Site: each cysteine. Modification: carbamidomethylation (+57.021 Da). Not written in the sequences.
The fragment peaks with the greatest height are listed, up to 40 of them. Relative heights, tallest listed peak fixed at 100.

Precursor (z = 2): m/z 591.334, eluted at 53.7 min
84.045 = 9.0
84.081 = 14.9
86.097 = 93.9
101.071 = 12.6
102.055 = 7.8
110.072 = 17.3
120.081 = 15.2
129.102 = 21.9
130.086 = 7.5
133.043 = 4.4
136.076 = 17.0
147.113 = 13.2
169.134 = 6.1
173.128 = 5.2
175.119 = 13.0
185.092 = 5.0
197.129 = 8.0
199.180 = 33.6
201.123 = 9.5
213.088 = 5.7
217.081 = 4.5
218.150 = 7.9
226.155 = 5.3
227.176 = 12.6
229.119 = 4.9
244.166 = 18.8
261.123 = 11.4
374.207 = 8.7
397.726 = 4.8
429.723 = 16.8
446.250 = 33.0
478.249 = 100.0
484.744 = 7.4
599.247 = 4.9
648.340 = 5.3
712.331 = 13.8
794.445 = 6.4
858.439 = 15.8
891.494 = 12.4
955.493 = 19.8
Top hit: ILPPEM[Oxidation]QLPK [high]
Modified residues: oxidation on M6
Monoisotopic mass: 1180.6526 Da
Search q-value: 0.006
Protein's organism: Homo sapiens
Observed mass: 1180.653 Da
Order not fixed by the main ion series: P4-L8
Matched peaks: 478.249 y8^2+ | 86.097 Imm-L/I | 199.180 a2 | 446.250 y8-CH4SO^2+ | 129.102 y1-H2O | 955.493 y8 | 244.166 y2 | 429.723 y7^2+ | 858.439 y7 | 84.081 Imm-K-NH3 | 712.331 int PPEM[Oxidation]QL | 147.113 y1 | 101.071 Imm-Q | 227.176 b2 | 891.494 y8-CH4SO | 84.045 Imm-E-H2O | 102.055 Imm-E | 130.086 y1-NH3 | 794.445 y7-CH4SO | 226.155 y2-H2O | 599.247 int PPEM[Oxidation]Q | 397.726 y7-CH4SO^2+

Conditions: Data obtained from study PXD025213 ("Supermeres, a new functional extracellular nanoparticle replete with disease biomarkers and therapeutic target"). The material is from Homo sapiens. Cleavage enzyme: trypsin. MS/MS on Q Exactive Plus, fragmentation by HCD.